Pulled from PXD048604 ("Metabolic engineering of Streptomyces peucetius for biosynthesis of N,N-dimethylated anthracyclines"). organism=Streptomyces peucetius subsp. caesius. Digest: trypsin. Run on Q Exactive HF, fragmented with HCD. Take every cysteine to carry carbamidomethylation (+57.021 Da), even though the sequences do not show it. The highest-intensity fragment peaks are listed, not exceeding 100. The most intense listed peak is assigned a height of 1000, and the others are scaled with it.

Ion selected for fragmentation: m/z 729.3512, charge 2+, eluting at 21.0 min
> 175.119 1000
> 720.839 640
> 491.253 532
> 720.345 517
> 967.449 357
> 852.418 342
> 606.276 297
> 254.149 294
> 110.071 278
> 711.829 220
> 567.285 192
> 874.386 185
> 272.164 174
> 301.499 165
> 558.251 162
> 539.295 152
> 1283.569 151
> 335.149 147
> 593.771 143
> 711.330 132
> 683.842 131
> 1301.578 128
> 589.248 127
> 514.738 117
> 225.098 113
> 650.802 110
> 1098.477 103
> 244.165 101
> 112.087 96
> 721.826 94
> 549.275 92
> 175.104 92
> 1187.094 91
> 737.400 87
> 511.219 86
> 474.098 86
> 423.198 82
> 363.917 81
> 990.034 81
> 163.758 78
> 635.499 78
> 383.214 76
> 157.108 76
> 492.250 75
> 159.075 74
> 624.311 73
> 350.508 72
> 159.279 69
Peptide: ASLASHGLDDCRR, probability 99%
Formula: C57H96N22O21S
Mass error: +2.6 ppm
Explained intensity: 76%
Bond coverage: 10 of 12
Protein: Phosphoenolpyruvate-protein phosphotransferase (ptsP, A0ABY6I060)
Neutral mass: 1456.688 Da
Stretches of unproven order: A1-S2, C11-R12
Peak identities: y1 175.119, y3 491.253, y4 606.276, y8^2 514.738, y9^2 558.251, y10^2 593.771, b2 159.075, b3 272.164, b6 567.285, b7 624.311, b8 737.400, b9 852.418, b10 967.449, b12 1283.569, y1-18 157.108, y4-17 589.248, y7-17 874.386, y9-17 1098.477, b3-18 254.149, b6-18 549.275, a3 244.165, a6 539.295, p-18^2 720.345, p-17^2 720.839, internal SH 225.098, internal HGLD 423.198, Imm-H 110.071, Imm-R-17 112.087